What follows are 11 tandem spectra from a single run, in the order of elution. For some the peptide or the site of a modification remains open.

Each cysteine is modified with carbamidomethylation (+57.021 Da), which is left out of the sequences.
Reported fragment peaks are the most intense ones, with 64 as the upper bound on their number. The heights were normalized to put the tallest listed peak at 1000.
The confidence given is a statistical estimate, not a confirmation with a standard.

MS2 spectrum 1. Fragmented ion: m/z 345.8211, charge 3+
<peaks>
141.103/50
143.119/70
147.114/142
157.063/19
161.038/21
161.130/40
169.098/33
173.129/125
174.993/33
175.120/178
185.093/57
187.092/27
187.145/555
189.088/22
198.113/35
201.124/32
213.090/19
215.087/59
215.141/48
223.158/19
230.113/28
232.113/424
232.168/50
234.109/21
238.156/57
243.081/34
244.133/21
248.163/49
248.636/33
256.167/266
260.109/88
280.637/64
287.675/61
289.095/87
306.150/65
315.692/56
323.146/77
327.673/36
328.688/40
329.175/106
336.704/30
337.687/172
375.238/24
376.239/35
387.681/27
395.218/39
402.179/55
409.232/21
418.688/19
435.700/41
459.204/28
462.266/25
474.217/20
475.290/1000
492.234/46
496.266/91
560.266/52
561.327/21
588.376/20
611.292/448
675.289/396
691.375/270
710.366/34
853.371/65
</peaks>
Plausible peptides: {"SSSYDPHSR": "90%"}
Modifications: none
Calculated monoisotopic mass: 1034.4417 Da
Explained intensity: 14%
Observed mass: 1034.441 Da
Interpreted peaks: 611.29 (y5) | 175.12 (y1) | 496.27 (y4) | 306.15 (y5²⁺) | 248.64 (y4²⁺) | 387.68 (y6²⁺) | 234.11 (a3) | 157.06 (b2-H2O)

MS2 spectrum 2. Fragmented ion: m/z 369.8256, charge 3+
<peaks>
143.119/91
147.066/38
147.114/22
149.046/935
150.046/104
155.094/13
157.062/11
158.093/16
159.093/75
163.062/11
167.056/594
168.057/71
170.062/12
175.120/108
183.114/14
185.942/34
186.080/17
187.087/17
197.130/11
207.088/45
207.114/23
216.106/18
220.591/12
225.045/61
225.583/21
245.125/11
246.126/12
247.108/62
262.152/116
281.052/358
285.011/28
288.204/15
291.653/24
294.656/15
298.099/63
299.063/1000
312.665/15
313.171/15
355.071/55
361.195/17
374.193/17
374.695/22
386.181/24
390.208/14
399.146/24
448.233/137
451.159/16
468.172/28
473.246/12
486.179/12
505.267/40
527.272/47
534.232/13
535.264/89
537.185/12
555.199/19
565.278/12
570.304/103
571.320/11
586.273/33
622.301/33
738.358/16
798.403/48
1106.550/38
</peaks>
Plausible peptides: {"HCTSSSWSR": "90%"}
Modifications: only the fixed ones
Calculated monoisotopic mass: 1106.4563 Da
Explained intensity: 15%
Observed mass: 1106.455 Da
Interpreted peaks: 448.23 (y3) | 262.15 (y2) | 175.12 (y1) | 535.26 (y4) | 159.09 (immonium W) | 298.10 (b2) | 622.30 (y5) | 468.17 (b4-H2O) | 399.15 (b3) | 555.20 (b5-H2O) | 216.11 (y3-NH3²⁺) | 158.09 (y1-NH3) | 486.18 (b4) | 245.13 (y2-NH3)

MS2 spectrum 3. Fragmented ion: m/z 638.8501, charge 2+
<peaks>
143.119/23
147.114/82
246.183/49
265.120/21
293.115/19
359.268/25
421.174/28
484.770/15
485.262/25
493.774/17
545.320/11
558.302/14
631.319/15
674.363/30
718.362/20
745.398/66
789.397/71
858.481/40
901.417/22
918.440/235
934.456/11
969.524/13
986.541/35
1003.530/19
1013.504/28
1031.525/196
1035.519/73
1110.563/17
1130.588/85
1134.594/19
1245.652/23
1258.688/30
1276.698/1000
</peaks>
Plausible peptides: {"TRSIMAEELVK": "90%"}
Modifications: none
Calculated monoisotopic mass: 1275.6857 Da
Explained intensity: 75%
Observed mass: 1275.686 Da
Interpreted peaks: 1276.70 (parent) | 918.44 (b8) | 1031.53 (b9) | 1130.59 (b10) | 147.11 (y1) | 789.40 (b7) | 246.18 (y2) | 359.27 (y3) | 901.42 (b8-NH3) | 1003.53 (a9)

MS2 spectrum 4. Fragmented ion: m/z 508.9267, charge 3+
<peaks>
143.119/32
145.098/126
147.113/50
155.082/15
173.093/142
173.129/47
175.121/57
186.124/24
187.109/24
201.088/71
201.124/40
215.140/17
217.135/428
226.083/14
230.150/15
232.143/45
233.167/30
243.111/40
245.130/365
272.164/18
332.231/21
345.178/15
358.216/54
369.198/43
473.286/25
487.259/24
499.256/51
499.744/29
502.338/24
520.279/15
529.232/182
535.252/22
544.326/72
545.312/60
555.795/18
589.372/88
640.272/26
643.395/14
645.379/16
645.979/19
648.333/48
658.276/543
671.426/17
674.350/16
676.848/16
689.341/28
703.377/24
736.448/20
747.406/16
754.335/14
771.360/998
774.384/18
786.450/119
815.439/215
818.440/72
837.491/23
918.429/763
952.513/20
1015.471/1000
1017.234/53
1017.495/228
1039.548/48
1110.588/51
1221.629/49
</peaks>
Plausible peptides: {"TANQASDTFSGIGKK": "90%"}
Modifications: none
Calculated monoisotopic mass: 1523.7580 Da
Explained intensity: 11%
Observed mass: 1523.758 Da
Interpreted peaks: 173.09 (b2) | 145.10 (a2) | 589.37 (y6) | 1110.59 (y11) | 147.11 (y1) | 1221.63 (y12-NH3) | 1039.55 (y10) | 502.34 (y5) | 837.49 (y8) | 332.23 (y3) | 952.51 (y9) | 736.45 (y7) | 555.80 (y11²⁺) | 676.85 (y13²⁺) | 520.28 (y10²⁺) | 155.08 (b2-H2O)

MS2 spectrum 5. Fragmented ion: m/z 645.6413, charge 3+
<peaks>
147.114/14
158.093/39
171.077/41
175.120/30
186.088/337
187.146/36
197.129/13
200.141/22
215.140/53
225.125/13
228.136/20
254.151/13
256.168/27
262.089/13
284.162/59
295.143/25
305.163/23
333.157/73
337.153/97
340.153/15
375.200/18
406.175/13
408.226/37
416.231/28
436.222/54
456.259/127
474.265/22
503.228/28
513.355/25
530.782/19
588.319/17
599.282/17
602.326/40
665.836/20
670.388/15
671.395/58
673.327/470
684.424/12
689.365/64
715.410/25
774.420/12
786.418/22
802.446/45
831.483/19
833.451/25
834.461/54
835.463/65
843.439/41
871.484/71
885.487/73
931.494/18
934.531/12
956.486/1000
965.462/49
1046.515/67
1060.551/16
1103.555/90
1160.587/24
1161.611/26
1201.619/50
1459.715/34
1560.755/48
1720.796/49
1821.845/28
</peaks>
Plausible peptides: {"ITCTEEGWSPTPKCLR": "90%"}
Modifications: only the fixed ones
Calculated monoisotopic mass: 1933.9026 Da
Explained intensity: 12%
Observed mass: 1933.902 Da
Interpreted peaks: 871.48 (y7) | 215.14 (b2) | 1201.62 (y10) | 1720.80 (y14) | 1560.76 (y13) | 158.09 (y1-NH3) | 187.15 (a2) | 1459.72 (y12) | 175.12 (y1) | 1821.85 (y15) | 665.84 (y11²⁺) | 197.13 (b2-H2O)
Another precursor seems to contribute: YGGQPVPNFPSK, 2+, precursor 645.83. Ions: 147.11 (y1) | 406.18 (b4) | 503.23 (b5) | 689.37 (y6) | 885.49 (y8)

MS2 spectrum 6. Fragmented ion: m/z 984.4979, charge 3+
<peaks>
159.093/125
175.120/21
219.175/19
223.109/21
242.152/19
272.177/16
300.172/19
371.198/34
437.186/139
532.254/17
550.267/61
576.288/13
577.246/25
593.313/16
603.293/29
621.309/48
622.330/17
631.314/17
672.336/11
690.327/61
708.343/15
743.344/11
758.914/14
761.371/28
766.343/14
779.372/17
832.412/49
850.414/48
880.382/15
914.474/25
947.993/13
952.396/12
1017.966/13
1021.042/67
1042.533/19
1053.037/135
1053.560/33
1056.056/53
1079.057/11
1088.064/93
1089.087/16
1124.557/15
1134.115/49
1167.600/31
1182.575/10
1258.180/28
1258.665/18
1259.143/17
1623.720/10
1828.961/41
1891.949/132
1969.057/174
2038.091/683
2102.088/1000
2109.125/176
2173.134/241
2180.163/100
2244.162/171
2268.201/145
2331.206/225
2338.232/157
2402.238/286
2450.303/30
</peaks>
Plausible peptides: {"SYWLASAAPLPMM[+15.9949]PLSEEAIRPYVSR": "50%", "SYWLASAAPLPM[+15.9949]MPLSEEAIRPYVSR": "40%"}
Observed mass: 2950.472 Da
Interpreted peaks, assuming the first: 2102.09 (y18) | 2038.09 (y18-CH4SO) | 2402.24 (y22) | 2173.13 (y19) | 2331.21 (y21) | 2109.13 (y19-CH4SO) | 2244.16 (y20) | 2338.23 (y22-CH4SO) | 437.19 (b3) | 1891.95 (y16) | 159.09 (immonium W) | 2180.16 (y20-CH4SO) | 550.27 (b4) | 690.33 (b6-H2O) | 832.41 (b8-H2O) | 621.31 (b5) | 850.41 (b8) | 603.29 (b5-H2O) | 761.37 (b7-H2O) | 1258.18 (y23²⁺) | 223.11 (a2) | 175.12 (y1) | 1042.53 (b10-H2O) | 300.17 (internal WL) | 532.25 (b4-H2O) | 779.37 (b7) | 272.18 (internal WL-CO) | 593.31 (a5) | 708.34 (b6) | 758.91 (y13²⁺)

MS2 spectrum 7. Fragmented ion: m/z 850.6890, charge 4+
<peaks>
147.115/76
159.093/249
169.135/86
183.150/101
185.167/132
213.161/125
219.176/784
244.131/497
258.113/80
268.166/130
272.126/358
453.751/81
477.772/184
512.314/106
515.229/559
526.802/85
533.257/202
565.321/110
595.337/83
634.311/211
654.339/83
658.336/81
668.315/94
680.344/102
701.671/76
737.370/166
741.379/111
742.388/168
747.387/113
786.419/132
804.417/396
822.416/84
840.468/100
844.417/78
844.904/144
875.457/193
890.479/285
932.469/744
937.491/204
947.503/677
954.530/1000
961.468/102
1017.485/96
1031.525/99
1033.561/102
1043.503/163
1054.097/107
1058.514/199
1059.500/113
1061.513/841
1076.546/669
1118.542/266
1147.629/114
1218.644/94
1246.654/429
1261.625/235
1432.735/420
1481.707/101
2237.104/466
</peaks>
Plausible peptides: {"LVAEVSLQNPLPVALEGCTFTVEGAGLTEEQK": "90%"}
Modifications: only the fixed ones
Calculated monoisotopic mass: 3398.7279 Da
Explained intensity: 40%
Observed mass: 3398.727 Da
Interpreted peaks: 954.53 (b9) | 1061.51 (y10) | 932.47 (y9) | 804.42 (y7) | 1118.54 (y21²⁺) | 1261.63 (y12) | 634.31 (y5) | 937.49 (b9-NH3) | 533.26 (y4) | 875.46 (y8) | 1043.50 (y10-H2O) | 185.17 (a2) | 268.17 (internal PVA) | 213.16 (b2) | 1147.63 (b11-NH3) | 747.39 (y6) | 512.31 (b5) | 1033.56 (b10-H2O) | 840.47 (b8) | 822.42 (y31⁴⁺) | 147.12 (y1)

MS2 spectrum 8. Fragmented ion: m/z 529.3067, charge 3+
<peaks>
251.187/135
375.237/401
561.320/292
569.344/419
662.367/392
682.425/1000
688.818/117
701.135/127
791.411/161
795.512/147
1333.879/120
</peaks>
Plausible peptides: {"ARLDLLLETWISR": "99%"}
Modifications: none
Calculated monoisotopic mass: 1584.8988 Da
Explained intensity: 85%
Observed mass: 1584.898 Da
Interpreted peaks: 682.43 (b6) | 569.34 (b5) | 375.24 (y3) | 662.37 (y5) | 561.32 (y4) | 791.41 (y6) | 795.51 (b7)

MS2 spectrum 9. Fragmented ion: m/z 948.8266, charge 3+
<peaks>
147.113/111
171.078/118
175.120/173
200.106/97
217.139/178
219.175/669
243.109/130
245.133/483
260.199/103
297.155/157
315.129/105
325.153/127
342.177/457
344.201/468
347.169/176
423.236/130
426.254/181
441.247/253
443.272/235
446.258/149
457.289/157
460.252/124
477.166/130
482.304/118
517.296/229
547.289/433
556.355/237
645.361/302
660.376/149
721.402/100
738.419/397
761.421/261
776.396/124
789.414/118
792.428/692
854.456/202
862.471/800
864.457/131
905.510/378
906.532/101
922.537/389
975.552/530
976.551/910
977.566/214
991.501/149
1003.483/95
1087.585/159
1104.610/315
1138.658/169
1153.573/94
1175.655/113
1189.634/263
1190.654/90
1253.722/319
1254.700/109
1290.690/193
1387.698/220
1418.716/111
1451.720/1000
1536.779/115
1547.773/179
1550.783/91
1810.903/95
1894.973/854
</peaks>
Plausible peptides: {"QNVVPTVLALGSDVDM[+15.9949]DVLTTLSLGDR": "99%"}
Modifications: oxidation on M16
Calculated monoisotopic mass: 2843.4586 Da
Explained intensity: 39%
Observed mass: 2843.458 Da
Interpreted peaks: 1451.72 (y13) | 862.47 (y8) | 975.55 (y9) | 342.18 (b3) | 547.29 (y5) | 738.42 (b7) | 922.54 (b9) | 905.51 (b9-NH3) | 1189.63 (y11) | 761.42 (y7) | 441.25 (b4) | 347.17 (y3) | 175.12 (y1) | 660.38 (y6) | 423.24 (b4-H2O) | 477.17 (internal DVDM[+15.9949]) | 243.11 (b2) | 325.15 (b3-NH3) | 460.25 (y4) | 721.40 (b7-NH3) | 1550.78 (y14)
Another precursor seems to contribute: MLVVLLQANRDPDAGIDEAQVEQDAQALFQAGELK, 4+, precursor 949.74. Ions: 147.11 (y1) | 245.13 (b2) | 260.20 (y2) | 344.20 (b3) | 443.27 (b4) | 556.36 (b5) | 645.36 (y6) | 792.43 (y7) | 976.55 (y9) | 1104.61 (y10) | 1175.66 (y11) | 1547.77 (y14)

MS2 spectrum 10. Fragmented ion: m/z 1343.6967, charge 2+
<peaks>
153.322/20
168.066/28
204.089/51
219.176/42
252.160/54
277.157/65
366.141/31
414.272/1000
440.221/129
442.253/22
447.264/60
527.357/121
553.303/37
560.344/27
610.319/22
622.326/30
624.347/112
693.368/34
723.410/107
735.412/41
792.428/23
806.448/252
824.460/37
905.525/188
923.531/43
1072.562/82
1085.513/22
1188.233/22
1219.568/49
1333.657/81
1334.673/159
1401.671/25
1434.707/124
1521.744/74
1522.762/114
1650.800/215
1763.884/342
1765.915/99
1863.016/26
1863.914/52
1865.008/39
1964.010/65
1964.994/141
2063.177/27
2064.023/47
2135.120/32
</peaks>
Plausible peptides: {"YLYIAVTVIESTGGFSEEAEIPGIK": "99%"}
Modifications: none
Calculated monoisotopic mass: 2685.3789 Da
Explained intensity: 71%
Observed mass: 2685.379 Da
Interpreted peaks: 414.27 (y4) | 1763.88 (y17) | 806.45 (b7-H2O) | 1650.80 (y16) | 905.53 (b8-H2O) | 440.22 (b3) | 1434.71 (y14) | 527.36 (y5) | 624.35 (b5) | 723.41 (b6) | 1072.56 (y10) | 1333.66 (y13) | 1521.74 (y15) | 277.16 (b2) | 1964.01 (y19) | 447.26 (internal YIAV) | 923.53 (b8) | 824.46 (b7) | 553.30 (b4)

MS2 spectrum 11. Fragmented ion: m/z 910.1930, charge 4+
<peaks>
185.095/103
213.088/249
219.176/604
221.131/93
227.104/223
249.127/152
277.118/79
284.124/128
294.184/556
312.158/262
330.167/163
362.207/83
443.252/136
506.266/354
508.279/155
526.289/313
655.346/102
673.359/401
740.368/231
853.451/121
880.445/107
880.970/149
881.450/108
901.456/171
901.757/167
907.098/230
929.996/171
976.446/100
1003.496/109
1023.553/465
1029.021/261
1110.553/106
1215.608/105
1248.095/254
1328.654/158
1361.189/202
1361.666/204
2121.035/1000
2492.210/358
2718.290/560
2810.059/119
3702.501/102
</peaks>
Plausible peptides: {"ETVLTFIDPEGSEVDM[+15.9949]VEEIDHIGIISFPDFK": "90%"}
Modifications: oxidation on M16
Calculated monoisotopic mass: 3636.7433 Da
Explained intensity: 60%
Observed mass: 3636.743 Da
Interpreted peaks: 2121.04 (y18) | 294.18 (y2) | 1023.55 (y9) | 673.36 (b6-H2O) | 506.27 (y4) | 526.29 (b5-H2O) | 312.16 (b3-H2O) | 213.09 (b2-H2O) | 740.37 (y6) | 907.10 (y24³⁺) | 227.10 (internal PE) | 901.46 (b8-H2O) | 930.00 (y16²⁺) | 330.17 (b3) | 249.13 (internal TF) | 443.25 (b4) | 284.12 (internal PEG) | 853.45 (y7) | 1003.50 (y17²⁺) | 880.45 (y15²⁺) | 1110.55 (y19²⁺) | 221.13 (internal TF-CO) | 362.21 (internal LTF)

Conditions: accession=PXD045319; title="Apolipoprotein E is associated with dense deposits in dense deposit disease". The origin of the sample is Homo sapiens. Recorded for this sample: material: laser-microdissected glomeruli (FFPE kidney biopsy); clinical group: dense deposit disease. The sample was digested using trypsin.